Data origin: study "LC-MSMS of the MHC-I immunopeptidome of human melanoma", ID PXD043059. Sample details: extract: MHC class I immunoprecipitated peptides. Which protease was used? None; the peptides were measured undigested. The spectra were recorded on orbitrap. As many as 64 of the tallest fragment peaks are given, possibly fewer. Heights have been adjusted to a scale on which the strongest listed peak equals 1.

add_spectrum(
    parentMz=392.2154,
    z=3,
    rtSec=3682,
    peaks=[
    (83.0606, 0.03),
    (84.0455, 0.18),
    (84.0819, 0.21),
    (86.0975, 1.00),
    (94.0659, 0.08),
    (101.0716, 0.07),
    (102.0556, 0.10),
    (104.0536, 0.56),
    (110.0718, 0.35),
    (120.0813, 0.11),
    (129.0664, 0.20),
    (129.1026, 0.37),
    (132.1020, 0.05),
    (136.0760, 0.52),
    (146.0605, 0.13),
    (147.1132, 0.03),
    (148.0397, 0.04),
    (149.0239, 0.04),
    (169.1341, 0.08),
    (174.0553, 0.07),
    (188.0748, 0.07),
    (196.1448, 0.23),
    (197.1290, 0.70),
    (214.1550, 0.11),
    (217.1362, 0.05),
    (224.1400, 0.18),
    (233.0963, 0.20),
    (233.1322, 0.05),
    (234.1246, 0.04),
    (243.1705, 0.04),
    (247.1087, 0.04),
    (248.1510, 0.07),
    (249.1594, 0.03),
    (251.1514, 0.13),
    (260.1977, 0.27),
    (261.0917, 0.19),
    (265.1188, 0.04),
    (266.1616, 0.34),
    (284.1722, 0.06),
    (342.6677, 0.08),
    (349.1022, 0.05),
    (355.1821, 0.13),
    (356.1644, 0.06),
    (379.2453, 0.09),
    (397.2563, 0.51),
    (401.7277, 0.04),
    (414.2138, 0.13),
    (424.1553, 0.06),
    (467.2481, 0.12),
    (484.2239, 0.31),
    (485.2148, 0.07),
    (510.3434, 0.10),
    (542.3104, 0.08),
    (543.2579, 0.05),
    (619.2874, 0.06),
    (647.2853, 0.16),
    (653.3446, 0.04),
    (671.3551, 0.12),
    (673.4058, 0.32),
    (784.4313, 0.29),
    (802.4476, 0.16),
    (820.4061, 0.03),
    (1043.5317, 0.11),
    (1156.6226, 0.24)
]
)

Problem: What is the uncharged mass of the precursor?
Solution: Neutral mass: 1173.624 Da; formula: (m/z − 1.00728) × 3.

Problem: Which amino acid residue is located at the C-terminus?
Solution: Leucine or isoleucine [L/I].

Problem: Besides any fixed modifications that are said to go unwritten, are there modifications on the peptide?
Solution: No modifications to list.

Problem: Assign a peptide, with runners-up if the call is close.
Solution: QIMEYIHKI (99%)

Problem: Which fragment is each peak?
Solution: 84.0455 [imm. E-H2O], 84.0819 [imm. K-NH3], 86.0975 [imm. L/I], 101.0716 [a1], 102.0556 [imm. E], 104.0536 [imm. M], 110.0718 [imm. H], 132.1020 [y1], 136.0760 [imm. Y], 214.1550 [a2], 224.1400 [b2-H2O], 233.0963 [int(ME-CO)], 243.1705 [y2-NH3], 251.1514 [int(IH)], 260.1977 [y2], 261.0917 [int(ME)], 266.1616 [int(HK)], 355.1821 [b3-H2O], 356.1644 [b3-NH3], 379.2453 [y3-H2O], 397.2563 [y3], 401.7277 [y6 2+], 414.2138 [int(YIH)], 424.1553 [int(MEY)], 467.2481 [y7 2+], 484.2239 [b4-H2O], 510.3434 [y4], 542.3104 [int(YIHK)], 543.2579 [int(EYIH)], 647.2853 [b5-H2O], 673.4058 [y5], 784.4313 [y6-H2O], 802.4476 [y6], 1043.5317 [b8]

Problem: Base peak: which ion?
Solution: The annotation at m/z 86.0975 is imm. L/I, which stands for the immonium ion of leucine or isoleucine.

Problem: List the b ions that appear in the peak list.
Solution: b8.

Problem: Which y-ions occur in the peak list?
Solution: y1, y2, y3, y4, y5, y6 and y7.

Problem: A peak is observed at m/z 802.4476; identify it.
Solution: m/z: 802.4476 | Ion: y6 | Description: the last 6 residues (EYIHKI), charge 1+